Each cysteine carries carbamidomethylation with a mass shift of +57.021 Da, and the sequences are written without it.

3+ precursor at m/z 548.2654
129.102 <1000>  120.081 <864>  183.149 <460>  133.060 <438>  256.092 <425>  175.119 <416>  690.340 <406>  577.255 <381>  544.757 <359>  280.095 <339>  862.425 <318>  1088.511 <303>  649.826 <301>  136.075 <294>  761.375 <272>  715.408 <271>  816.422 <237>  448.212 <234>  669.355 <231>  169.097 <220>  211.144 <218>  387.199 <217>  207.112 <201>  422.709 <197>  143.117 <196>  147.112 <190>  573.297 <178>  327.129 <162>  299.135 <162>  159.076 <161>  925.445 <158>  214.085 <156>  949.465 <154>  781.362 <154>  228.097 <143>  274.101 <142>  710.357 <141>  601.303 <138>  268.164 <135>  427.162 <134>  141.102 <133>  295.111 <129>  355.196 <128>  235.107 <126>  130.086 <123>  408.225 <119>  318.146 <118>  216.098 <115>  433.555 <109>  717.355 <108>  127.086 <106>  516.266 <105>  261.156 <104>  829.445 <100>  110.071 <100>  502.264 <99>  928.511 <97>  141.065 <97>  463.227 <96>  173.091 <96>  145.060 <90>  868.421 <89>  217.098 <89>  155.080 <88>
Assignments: 175.119 (y1 +R) | 387.199 (y3 +PD) | 573.297 (y5 +SV) | 710.357 (y6 +H) | 868.421 (y8 +SA) | 925.445 (y9 +G) | 463.227 (y9(2+)) | 1088.511 (y10 +Y) | 544.757 (y10(2+)) | 601.303 (y11(2+) +I) | 649.826 (y12(2+) +P) | 274.101 (b3 +DGT) | 256.092 (b3-18) | 327.129 (b4-18) | 145.060 (a2) | 216.098 (internal-GSA) | 110.071 (imm. H) | 136.075 (imm. Y)
Match: DGTAPIYGSAHSVPDR - confident
Mods: none
Mass error: -0.2 ppm
Matched intensity: 27%
Backbone bonds with an ion: 10 of 15
Protein: Sphingosine-1-phosphate lyase (sglA, Q54RV9)
Location: 488-503
Probable second peptide in the scan: FSTALESADR/2 at m/z 548.77, with 235.107 (b2) | 448.212 (y4) | 577.255 (y5) | 690.340 (y6) | 761.375 (y7) | 862.425 (y8)

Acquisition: Species listed for the study: Dictyostelium discoideum and Salmonella enterica subsp. enterica serovar Typhimurium str. 14028S. Conditions of this sample: fraction: gel slice 5. Peptides were produced with trypsin as the protease. Instrument: Q Exactive, HCD.